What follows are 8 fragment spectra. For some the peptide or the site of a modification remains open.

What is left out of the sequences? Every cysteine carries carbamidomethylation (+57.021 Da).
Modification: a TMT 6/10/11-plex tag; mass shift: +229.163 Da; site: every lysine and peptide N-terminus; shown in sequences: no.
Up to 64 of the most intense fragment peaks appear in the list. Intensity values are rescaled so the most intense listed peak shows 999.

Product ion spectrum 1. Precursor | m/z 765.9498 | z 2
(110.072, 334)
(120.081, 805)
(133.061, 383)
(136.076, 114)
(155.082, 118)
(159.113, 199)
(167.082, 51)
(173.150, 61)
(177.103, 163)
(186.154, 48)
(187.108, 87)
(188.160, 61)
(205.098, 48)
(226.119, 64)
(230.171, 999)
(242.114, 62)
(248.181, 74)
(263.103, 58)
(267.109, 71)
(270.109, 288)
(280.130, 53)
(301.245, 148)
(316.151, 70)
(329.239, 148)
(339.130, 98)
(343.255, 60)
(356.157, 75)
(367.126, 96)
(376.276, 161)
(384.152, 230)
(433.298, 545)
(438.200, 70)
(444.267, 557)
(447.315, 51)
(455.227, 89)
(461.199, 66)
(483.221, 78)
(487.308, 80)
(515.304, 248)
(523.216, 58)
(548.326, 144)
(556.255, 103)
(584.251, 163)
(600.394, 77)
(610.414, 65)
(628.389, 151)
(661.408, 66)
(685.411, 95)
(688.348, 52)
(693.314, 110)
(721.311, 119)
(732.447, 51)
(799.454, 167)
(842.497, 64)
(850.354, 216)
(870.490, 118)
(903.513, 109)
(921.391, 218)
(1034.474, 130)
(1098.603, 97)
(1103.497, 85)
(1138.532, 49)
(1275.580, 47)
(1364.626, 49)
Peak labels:
- 376.276: y1+
- 433.298: y2+
- 548.326: y3+
- 661.408: y4+
- 903.513: y6+
- 515.304: b2+
- 628.389: b3+
- 870.490: b5+
- 1098.603: b7+
- 487.308: a2+
- 600.394: a3+
- 842.497: a5+
- 230.171: tag ion
Putative peptide: RELNQLN[Deamidated]GK (prob. 90%)

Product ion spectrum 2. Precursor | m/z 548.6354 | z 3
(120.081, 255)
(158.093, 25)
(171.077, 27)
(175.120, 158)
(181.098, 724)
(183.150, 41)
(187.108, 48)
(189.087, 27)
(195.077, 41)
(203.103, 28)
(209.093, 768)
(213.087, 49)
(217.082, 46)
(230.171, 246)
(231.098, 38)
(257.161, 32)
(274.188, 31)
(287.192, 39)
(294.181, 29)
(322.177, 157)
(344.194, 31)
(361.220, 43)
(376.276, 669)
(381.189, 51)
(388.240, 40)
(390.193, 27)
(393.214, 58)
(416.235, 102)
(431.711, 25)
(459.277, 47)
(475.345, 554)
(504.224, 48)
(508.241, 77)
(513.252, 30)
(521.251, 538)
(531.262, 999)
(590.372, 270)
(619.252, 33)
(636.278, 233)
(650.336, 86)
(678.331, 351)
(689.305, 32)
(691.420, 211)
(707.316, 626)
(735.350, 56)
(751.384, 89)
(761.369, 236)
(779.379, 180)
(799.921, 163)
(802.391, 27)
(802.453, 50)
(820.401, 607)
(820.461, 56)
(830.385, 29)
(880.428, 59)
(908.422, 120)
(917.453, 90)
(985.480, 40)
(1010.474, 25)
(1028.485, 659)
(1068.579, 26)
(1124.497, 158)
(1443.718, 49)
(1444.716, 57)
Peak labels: none made
Putative peptide: none found

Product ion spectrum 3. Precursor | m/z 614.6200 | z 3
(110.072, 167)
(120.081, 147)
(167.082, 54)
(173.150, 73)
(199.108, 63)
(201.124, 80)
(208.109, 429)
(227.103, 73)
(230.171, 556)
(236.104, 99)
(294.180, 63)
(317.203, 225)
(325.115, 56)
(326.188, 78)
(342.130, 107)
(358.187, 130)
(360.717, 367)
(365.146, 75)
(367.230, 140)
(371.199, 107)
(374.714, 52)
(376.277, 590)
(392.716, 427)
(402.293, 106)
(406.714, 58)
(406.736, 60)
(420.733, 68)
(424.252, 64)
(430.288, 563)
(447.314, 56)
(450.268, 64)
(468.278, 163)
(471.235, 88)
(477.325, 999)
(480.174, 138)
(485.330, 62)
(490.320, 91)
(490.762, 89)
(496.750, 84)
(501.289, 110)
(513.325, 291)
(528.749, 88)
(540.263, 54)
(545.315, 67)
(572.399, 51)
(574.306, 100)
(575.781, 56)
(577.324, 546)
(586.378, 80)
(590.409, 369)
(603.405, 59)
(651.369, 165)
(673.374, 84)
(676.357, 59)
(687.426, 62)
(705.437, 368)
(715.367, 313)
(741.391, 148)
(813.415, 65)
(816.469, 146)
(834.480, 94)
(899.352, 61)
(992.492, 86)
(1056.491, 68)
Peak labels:
- 376.277: y1+
- 477.325: y2+
- 590.409: y3+
- 705.437: y4+
- 834.480: y5+
- 317.203: b1+
- 430.288: b2+
- 577.324: b3+
- 572.399: y3-H2O+
- 687.426: y4-H2O+
- 816.469: y5-H2O+
- 513.325: b3-CH4SO+
- 402.293: a2+
- 342.130: int PED
- 230.171: tag ion
Putative peptide: SLM[Oxidation]S[Phospho]S[Phospho]PEDLTK (prob. 99%)

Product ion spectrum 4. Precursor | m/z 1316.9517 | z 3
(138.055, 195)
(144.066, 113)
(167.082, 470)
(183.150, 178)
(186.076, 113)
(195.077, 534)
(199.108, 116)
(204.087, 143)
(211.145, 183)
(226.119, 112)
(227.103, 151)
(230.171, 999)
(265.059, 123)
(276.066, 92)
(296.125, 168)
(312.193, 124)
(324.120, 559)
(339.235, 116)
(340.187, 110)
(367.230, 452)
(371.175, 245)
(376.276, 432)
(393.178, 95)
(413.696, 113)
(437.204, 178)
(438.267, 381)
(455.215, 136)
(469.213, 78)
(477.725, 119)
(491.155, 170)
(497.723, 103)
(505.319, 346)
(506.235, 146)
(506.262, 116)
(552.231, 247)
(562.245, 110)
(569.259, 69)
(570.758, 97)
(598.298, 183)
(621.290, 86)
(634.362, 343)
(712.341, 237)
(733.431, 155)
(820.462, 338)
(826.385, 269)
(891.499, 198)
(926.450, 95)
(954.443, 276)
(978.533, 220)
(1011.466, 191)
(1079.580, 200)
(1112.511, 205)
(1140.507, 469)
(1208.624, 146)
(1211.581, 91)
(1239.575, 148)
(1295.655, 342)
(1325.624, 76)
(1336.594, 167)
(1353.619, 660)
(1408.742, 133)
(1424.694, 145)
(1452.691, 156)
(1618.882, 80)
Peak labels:
- 376.276: y1+
- 505.319: y2+
- 634.362: y3+
- 733.431: y4+
- 820.462: y5+
- 891.499: y6+
- 978.533: y7+
- 1079.580: y8+
- 1208.624: y9+
- 1295.655: y10+
- 1408.742: y11+
- 1618.882: y13+
- 367.230: b1+
- 438.267: b2+
- 598.298: b3+
- 712.341: b4+
- 826.385: b5+
- 413.696: b5++
- 954.443: b6+
- 477.725: b6++
- 1011.466: b7+
- 506.235: b7++
- 1140.507: b8+
- 570.758: b8++
- 1239.575: b9+
- 1353.619: b10+
- 1452.691: b11+
- 469.213: b6-NH3++
- 497.723: b7-NH3++
- 562.245: b8-NH3++
- 1336.594: b10-NH3+
- 339.235: a1+
- 926.450: a6+
- 1112.511: a8+
- 1211.581: a9+
- 1325.624: a10+
- 1424.694: a11+
- 183.150: int PL-CO
- 199.108: int PE-CO
- 211.145: int PL
- 227.103: int PE
- 265.059: int PS[Phospho]
- 276.066: int DC
- 340.187: int PEL
- 371.175: int CPL
- 455.215: int PELD
- 491.155: int PS[Phospho]PE
- 230.171: tag ion
Putative peptide: HACNNQGEVNVPS[Phospho]PELDCPLLSETSASVEEK (prob. 99%)

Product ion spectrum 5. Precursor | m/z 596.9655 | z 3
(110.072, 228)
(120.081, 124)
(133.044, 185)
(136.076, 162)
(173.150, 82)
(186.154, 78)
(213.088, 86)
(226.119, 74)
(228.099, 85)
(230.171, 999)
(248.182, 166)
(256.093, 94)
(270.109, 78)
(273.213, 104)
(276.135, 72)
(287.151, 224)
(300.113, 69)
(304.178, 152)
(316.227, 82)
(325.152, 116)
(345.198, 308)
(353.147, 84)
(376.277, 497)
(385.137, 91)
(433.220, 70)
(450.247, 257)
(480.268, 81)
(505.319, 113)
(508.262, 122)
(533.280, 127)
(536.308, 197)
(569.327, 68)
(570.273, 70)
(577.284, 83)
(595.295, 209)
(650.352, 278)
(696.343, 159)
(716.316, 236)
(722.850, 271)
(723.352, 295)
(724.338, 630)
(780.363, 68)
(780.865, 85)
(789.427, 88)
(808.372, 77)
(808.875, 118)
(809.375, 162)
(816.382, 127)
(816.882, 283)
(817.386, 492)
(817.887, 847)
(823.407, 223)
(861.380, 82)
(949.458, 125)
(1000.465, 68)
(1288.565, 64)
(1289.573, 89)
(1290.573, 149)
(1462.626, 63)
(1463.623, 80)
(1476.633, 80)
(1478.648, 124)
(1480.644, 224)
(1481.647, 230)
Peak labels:
- 376.277: y1+
- 536.308: y2+
- 650.352: y3+
- 533.280: y6++
- 722.850: y9++
- 345.198: b1+
- 508.262: b2+
- 595.295: b3+
- 724.338: b4+
- 823.407: b5+
- 570.273: b7++
- 789.427: y4-NH3+
- 949.458: y5-NH3+
- 577.284: b3-H2O+
- 480.268: a2+
- 696.343: a4+
- 133.044: imm. C(cam)
- 136.076: imm. Y
- 230.171: tag ion
- 723.352: y9++ M+1
Putative peptide: N[Deamidated]YSEVCRNCK (prob. 99%)

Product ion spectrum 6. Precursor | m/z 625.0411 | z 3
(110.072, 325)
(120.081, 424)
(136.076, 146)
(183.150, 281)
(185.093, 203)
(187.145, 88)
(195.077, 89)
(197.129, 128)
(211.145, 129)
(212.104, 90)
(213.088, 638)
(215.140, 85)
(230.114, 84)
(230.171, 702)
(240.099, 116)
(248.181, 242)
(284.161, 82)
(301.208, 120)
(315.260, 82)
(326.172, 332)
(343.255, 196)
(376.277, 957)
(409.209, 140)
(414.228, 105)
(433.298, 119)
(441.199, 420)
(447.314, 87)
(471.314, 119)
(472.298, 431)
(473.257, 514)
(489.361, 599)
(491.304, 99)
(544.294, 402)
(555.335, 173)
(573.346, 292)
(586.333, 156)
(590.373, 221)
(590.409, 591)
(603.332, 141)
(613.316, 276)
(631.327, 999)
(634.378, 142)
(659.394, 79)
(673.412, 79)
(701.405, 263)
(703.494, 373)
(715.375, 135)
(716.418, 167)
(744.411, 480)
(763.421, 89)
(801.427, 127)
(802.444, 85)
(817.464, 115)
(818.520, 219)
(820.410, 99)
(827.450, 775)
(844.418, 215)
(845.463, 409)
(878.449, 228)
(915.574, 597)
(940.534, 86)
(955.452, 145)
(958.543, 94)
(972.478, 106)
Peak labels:
- 376.277: y1+
- 489.361: y2+
- 590.409: y3+
- 703.494: y4+
- 818.520: y5+
- 915.574: y6+
- 301.208: b1+
- 473.257: b3+
- 544.294: b4+
- 631.327: b5+
- 744.411: b6+
- 845.463: b7+
- 958.543: b8+
- 613.316: b5-H2O+
- 827.450: b7-H2O+
- 940.534: b8-H2O+
- 603.332: a5+
- 716.418: a6+
- 817.464: a7+
- 183.150: int LP-CO
- 185.093: int PN[Deamidated]-CO
- 187.145: int LT-CO
- 197.129: int LT-H2O
- 211.145: int LP
- 213.088: int PN[Deamidated]
- 215.140: int LT
- 326.172: int LPN[Deamidated]
- 230.171: tag ion
Putative peptide: AGN[Deamidated]ASLTLPN[Deamidated]LTLK (prob. 99%)

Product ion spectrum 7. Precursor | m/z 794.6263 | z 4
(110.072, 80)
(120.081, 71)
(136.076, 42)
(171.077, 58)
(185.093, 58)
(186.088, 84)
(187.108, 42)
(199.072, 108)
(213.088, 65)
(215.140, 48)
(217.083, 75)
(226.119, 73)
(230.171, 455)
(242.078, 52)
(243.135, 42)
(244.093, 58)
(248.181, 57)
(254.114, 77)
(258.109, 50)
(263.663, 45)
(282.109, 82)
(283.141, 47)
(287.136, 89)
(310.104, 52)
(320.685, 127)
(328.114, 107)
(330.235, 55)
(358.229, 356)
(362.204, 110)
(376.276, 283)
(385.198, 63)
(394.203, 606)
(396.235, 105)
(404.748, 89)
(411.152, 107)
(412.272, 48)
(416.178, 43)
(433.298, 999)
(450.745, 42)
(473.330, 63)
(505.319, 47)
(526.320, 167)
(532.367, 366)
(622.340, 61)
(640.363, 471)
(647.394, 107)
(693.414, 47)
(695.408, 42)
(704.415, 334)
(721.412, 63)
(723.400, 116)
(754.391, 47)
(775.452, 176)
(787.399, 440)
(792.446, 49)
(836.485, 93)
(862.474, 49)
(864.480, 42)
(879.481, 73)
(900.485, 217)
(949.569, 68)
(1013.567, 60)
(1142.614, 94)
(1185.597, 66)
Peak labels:
- 376.276: y1+
- 433.298: y2+
- 532.367: y3+
- 647.394: y4+
- 704.415: y5+
- 775.452: y6+
- 358.229: b1+
- 526.320: b3+
- 640.363: b4+
- 787.399: b5+
- 900.485: b6+
- 1013.567: b7+
- 1142.614: b8+
- 723.400: b5-CH4SO+
- 836.485: b6-CH4SO+
- 949.569: b7-CH4SO+
- 330.235: a1+
- 186.088: int AN
- 199.072: int SE-H2O
- 215.140: int LE-CO
- 217.083: int SE
- 243.135: int LE
- 244.093: int AGD
- 258.109: int QE
- 283.141: int PAN
- 287.136: int TGQ
- 416.178: int ETGQ
- 230.171: tag ion
Putative peptide: QPANM[Oxidation]ILETGQES[Phospho]ETTSEEAGDVGK (prob. 30%); QPANM[Oxidation]ILETGQESETTS[Phospho]EEAGDVGK (prob. 20%); QPANM[Oxidation]ILETGQESET[Phospho]TSEEAGDVGK (prob. 15%); QPANM[Oxidation]ILETGQESETT[Phospho]SEEAGDVGK (prob. 15%); something else (prob. 20%)

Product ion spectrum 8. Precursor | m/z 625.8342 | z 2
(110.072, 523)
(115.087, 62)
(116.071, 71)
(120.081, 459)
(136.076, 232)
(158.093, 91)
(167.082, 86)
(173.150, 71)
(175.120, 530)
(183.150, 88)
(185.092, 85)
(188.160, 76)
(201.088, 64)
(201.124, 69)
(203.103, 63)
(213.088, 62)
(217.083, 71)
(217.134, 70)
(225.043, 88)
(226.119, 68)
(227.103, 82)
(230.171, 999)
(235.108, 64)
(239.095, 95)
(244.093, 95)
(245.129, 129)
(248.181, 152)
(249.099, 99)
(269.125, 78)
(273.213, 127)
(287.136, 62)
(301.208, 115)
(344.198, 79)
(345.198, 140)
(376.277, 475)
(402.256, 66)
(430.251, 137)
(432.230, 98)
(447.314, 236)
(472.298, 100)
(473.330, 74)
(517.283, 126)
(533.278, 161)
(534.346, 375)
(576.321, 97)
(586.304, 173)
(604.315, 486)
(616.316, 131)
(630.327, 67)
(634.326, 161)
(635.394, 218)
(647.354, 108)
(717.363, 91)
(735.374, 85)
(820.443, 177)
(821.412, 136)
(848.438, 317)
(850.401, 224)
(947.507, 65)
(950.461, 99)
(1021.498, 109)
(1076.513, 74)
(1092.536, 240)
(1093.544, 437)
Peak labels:
- 175.120: y1+
- 576.321: y5+
- 647.354: y6+
- 821.412: y8+
- 950.461: y9+
- 301.208: b1+
- 430.251: b2+
- 517.283: b3+
- 604.315: b4+
- 158.093: y1-NH3+
- 630.327: y6-NH3+
- 717.363: y7-NH3+
- 586.304: b4-H2O+
- 273.213: a1+
- 402.256: a2+
- 230.171: tag ion
Putative peptide: AQ[Deamidated]SSARSSAR (prob. 90%)

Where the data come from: Species sampled: Mus musculus.